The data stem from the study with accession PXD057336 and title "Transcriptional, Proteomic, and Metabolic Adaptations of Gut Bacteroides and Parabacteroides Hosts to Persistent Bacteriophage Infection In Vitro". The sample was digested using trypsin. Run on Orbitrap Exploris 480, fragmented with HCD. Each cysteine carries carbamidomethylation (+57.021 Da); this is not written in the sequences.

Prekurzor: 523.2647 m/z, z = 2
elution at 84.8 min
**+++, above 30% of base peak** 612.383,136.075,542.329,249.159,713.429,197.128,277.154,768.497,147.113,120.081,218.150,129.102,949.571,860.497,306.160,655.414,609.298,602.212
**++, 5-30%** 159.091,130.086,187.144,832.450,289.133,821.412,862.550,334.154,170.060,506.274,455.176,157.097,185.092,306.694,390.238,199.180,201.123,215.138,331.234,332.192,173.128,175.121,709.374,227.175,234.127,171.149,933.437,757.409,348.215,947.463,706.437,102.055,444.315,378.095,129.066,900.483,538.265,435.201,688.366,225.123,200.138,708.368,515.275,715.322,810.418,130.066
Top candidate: (pyro)-QIDDM(ox)LIAK (near certain, 99%)
Modified residues: cyclisation to pyroglutamate on the N-terminus and oxidation on M5
Error: -1.2 ppm
Cleavages seen: 6 of 8
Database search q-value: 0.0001
From protein: Ribosome-recycling factor (frr, A0A6N2VAX6)
Residues: 171-179
Assignments:
y1-H2O 129.102
y1-NH3 130.086
y1 147.113
a2 197.128
y2-H2O 200.138
y2-NH3 201.123
y2 218.150
b2 225.123
y3 331.234
y4 444.315
b4 455.176
b5 602.212
y6-H2O 688.366
y7-CH4SO 757.409
y7 821.412
Likely also present: YLIIPLAGGK/2 at m/z 522.83, with b2 277.154, y4 332.192, b3 390.238, y6 542.329, y7 655.414, y8 768.497